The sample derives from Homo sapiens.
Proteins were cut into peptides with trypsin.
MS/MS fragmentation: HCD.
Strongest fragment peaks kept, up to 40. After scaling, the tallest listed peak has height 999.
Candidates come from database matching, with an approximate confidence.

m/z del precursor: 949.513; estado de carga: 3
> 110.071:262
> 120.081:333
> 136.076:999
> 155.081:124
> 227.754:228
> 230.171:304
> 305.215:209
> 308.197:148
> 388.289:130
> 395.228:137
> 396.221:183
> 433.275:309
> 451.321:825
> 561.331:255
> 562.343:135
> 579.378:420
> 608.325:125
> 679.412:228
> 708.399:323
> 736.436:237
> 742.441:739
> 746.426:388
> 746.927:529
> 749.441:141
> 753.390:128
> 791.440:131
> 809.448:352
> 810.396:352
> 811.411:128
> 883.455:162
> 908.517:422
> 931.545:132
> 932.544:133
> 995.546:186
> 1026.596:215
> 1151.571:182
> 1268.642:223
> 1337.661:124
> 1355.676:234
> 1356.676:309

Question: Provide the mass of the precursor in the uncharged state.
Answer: A neutral mass of 2845.517 Da follows from (m/z − 1.00728) × 3.

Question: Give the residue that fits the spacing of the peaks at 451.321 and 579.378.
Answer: Gap of 128.057 observed, consistent with residue mass 128.059 for glutamine (Q).

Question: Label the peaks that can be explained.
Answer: 451.321 y1, 579.378 y2, 742.441 y3, 1026.596 y6, 746.426 y11^2, 433.275 b1, 561.331 b2, 708.399 b3, 809.448 b4, 908.517 b5, 995.546 b6, 1268.642 b9, 1355.676 b10, 791.440 b4-H2O, 1337.661 b10-H2O, 308.197 PPL internal, 395.228 SPPL internal, 120.081 immonium F, 136.076 immonium Y, 305.215 tag ion, 746.927 y11^2 iso1, 1356.676 b10 iso1

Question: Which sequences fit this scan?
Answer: (tmtpro)-QQFTVSSGESPPLSAGNIYQK(tmtpro)
ID confidence: 99%
Alternatives: none

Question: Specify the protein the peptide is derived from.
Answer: WD repeat-containing protein 81 (WDR81, Q562E7), residues 1263 to 1283.